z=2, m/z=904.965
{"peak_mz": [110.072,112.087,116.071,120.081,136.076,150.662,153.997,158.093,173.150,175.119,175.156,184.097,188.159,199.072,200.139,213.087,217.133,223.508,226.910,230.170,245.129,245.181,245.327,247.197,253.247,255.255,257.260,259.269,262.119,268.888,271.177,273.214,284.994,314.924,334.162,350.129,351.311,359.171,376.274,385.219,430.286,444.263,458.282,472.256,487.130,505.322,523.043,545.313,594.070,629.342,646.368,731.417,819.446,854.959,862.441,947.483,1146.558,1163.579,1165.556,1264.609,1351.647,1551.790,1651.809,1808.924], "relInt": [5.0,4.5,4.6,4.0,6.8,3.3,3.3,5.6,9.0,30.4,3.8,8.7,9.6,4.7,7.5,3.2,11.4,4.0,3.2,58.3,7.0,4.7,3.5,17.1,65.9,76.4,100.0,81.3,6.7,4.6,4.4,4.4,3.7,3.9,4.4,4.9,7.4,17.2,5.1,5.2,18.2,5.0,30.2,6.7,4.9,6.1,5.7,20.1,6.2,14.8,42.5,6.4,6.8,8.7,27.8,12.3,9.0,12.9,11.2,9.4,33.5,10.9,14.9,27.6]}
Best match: [TMT6plex]-K[Succinyl]SVSSESEPFNLR
ID confidence: good
Mods: a TMT 6/10/11-plex tag on the N-terminus and succinylation on K1; Elemental formula: C75[13C]4H126N19[15N]O28; Explained intensity: 42%; Precursor neutral mass: 1807.915 Da
Labelled peaks:
m/z 112.09: imm R-NH3
m/z 120.08: imm F
m/z 158.09: y1-NH3+
m/z 175.12: y1+
m/z 230.17: tag ion
m/z 271.18: y2-NH3+
m/z 359.17: int. PFN
m/z 385.22: y3-NH3+
m/z 430.29: a1+
m/z 458.28: b1+
m/z 472.26: int. PFNL
m/z 545.31: b2+
m/z 629.34: y5-NH3+
m/z 646.37: y5+
m/z 731.42: b4+
m/z 862.44: y7+
m/z 947.48: b6+
m/z 1163.58: b8+
m/z 1165.56: y10+
m/z 1264.61: y11+
m/z 1351.65: y12+
m/z 1808.92: precursor+

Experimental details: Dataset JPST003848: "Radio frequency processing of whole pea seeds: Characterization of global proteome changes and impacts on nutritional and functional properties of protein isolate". The biological material was derived from Lathyrus oleraceus subsp. oleraceus. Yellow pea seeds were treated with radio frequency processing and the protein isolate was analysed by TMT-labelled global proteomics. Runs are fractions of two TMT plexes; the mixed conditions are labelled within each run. The sample: material: seed protein isolate. The digest was prepared with trypsin. Measurements were performed with Q Exactive as the instrument.